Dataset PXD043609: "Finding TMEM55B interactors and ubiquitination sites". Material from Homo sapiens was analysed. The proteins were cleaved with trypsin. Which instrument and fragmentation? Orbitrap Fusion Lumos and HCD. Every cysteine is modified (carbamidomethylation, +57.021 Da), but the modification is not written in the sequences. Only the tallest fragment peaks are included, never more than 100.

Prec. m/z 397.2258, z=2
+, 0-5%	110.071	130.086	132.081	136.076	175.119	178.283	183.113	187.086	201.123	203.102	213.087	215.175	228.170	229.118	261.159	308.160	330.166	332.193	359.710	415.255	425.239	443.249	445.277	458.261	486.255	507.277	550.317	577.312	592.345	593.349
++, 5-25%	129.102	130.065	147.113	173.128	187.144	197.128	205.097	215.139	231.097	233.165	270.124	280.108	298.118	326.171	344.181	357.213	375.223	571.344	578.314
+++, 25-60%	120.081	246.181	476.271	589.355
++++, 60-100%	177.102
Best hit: GFLTEVK (near certain, 99%)
PTMs: none | Calculated monoisotopic mass: 792.4382 Da | Error: -1.4 ppm | Bonds covered: 5 of 6 | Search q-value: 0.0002
Peak labels:
177.102 → a2
120.081 → Imm-F
589.355 → y5
476.271 → y4
246.181 → y2
326.171 → int LTE-H2O
205.097 → b2
147.113 → y1
344.181 → int LTE
231.097 → int TE
187.144 → int LT-CO
357.213 → y3-H2O
197.128 → int LT-H2O
129.102 → y1-H2O
571.344 → y5-H2O
215.139 → int LT
375.223 → y3
233.165 → int FL-CO
330.166 → int TEV
130.086 → y1-NH3
187.086 → b2-H2O
443.249 → int LTEV
228.170 → y2-H2O
201.123 → int EV-CO
203.102 → int TE-CO
261.159 → int FL
458.261 → y4-H2O
359.710 → y6-H2O^2
229.118 → int EV
213.087 → int TE-H2O